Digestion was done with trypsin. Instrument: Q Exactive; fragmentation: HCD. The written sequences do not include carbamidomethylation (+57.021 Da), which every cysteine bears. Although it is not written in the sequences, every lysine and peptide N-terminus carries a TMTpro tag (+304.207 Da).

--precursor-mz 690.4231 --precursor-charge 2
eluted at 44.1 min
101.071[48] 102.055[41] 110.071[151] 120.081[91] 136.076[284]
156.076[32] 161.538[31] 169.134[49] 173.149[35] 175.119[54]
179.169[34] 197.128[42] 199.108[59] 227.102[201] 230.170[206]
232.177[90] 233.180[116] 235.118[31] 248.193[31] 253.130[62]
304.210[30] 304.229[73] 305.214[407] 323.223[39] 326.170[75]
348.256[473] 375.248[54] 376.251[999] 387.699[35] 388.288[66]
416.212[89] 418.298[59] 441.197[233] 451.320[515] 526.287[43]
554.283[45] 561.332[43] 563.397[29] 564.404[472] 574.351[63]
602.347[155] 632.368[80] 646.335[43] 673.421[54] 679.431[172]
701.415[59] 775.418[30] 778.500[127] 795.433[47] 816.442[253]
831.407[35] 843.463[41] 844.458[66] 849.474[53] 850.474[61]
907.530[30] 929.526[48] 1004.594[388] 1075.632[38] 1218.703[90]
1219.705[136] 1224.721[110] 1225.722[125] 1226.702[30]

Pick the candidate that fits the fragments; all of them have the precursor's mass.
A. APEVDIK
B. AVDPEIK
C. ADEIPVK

(A)
Matched b and y ion counts: 10 for A, 6 for B and 4 for C.

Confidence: secure, 99%
What each peak is: 451.320 = y1 | 564.404 = y2 | 679.431 = y3 | 778.500 = y4 | 1004.594 = y6 | 376.251 = b1 | 602.347 = b3 | 701.415 = b4 | 816.442 = b5 | 929.526 = b6 | 348.256 = a1 | 574.351 = a3 | 673.421 = a4 | 199.108 = int PE-CO | 227.102 = int PE | 326.170 = int PEV | 441.197 = int PEVD | 554.283 = int PEVDI | 102.055 = immonium E | 305.214 = tag ion